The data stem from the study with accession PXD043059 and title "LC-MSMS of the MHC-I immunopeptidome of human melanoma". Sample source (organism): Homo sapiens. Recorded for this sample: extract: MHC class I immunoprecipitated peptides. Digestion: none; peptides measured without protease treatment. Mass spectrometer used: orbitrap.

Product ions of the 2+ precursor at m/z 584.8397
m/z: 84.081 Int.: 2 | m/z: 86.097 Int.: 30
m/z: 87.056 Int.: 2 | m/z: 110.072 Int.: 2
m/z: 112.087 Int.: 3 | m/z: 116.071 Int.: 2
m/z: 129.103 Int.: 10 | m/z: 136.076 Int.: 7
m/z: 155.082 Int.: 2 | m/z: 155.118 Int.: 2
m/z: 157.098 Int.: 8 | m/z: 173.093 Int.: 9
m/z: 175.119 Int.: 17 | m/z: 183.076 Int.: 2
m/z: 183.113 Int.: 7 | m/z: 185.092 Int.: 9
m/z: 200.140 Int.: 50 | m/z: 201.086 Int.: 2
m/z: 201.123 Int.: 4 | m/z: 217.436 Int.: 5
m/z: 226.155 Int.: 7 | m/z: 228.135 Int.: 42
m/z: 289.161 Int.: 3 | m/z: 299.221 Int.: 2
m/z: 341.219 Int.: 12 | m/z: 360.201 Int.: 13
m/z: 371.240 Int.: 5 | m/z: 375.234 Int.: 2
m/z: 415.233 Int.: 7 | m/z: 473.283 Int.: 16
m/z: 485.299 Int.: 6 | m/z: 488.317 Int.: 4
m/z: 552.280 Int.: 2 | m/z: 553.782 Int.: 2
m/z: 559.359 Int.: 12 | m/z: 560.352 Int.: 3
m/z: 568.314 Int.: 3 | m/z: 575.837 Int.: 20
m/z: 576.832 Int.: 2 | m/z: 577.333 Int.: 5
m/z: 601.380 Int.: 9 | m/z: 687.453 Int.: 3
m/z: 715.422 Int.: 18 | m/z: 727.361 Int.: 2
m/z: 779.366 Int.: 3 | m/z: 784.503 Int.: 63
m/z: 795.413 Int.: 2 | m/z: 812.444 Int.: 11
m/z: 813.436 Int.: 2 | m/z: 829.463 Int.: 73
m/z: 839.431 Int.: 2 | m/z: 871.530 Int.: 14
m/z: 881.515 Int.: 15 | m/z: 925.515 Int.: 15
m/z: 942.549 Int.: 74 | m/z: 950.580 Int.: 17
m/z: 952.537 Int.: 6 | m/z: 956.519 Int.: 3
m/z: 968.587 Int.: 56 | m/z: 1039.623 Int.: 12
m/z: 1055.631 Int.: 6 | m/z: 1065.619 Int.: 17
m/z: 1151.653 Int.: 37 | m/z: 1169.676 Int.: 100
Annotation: 84.081 is Imm-K-NH3 | 86.097 is Imm-L/I | 112.087 is Imm-R-NH3 | 173.093 is a2 | 175.119 is y1 | 183.076 is b2-H2O | 201.086 is b2 | 375.234 is y3 | 488.317 is y4 | 559.359 is y5 | 575.837 is precursor-H2O++ | 687.453 is y6 | 784.503 is y7 | 871.530 is y8 | 950.580 is y9-H2O | 968.587 is y9 | 1039.623 is y10
Candidates, best first:
* EAPSPKAIVTR (99%)
Elemental formula: C51H89N15O16
Error: +3.1 ppm
Protein: PDZ domain-containing protein 8 (PDZD8, Q8NEN9)
Location: 758-768
Stretches of unproven order: V9-T10
Probable second peptide in the scan: NLINNKIANR [z=2] - 228.135 is b2 | 289.161 is y2 | 341.219 is b3 | 360.201 is y3 | 473.283 is y4 | 601.380 is y5 | 715.422 is y6 | 829.463 is y7 | 881.515 is b8 | 942.549 is y8 | 1055.631 is y9